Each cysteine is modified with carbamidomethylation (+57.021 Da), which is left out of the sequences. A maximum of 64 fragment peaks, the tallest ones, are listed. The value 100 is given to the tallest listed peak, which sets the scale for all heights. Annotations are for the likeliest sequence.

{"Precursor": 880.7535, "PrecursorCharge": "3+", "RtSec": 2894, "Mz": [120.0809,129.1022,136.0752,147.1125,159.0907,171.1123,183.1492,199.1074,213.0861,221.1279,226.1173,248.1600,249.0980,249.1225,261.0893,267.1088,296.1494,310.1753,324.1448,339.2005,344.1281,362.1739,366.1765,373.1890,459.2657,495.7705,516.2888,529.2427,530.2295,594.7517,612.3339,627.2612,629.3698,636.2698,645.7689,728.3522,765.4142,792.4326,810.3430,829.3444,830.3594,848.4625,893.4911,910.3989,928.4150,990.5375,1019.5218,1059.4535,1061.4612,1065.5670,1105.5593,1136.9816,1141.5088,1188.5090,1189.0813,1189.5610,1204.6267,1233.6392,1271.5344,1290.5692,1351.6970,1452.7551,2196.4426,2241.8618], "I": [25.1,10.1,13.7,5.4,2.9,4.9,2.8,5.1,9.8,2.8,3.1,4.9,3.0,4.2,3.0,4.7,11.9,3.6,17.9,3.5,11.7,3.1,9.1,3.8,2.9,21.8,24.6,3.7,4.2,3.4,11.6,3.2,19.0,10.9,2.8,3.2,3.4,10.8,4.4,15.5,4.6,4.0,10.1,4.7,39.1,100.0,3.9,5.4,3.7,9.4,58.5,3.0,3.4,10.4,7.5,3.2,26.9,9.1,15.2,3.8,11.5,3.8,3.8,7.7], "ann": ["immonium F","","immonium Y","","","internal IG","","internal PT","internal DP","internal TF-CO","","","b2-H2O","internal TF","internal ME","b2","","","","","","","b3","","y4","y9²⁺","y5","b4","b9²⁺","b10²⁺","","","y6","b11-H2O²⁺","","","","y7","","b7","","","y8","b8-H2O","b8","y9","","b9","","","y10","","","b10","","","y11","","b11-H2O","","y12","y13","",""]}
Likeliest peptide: EHVYN[Deamidated]GQVMETFVDPTYIGNIGR
Probability correct: 85%
Alternative assignments: EHVYNGQ[Deamidated]VMETFVDPTYIGNIGR (confidence 15%)
The doubt is over which residue is modified.
Mods: deamidation on N5; Formula: C117H174N30O38S; Precursor error: +2.3 ppm; Bond coverage: 16 of 22; Protein: Histone-lysine N-methyltransferase SETMAR (SETMAR, Q53H47); Location: 198-220; Measured neutral mass: 2639.239 Da

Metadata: The biological source of the sample is Homo sapiens. The proteins were cleaved with trypsin. Fragmentation method: HCD.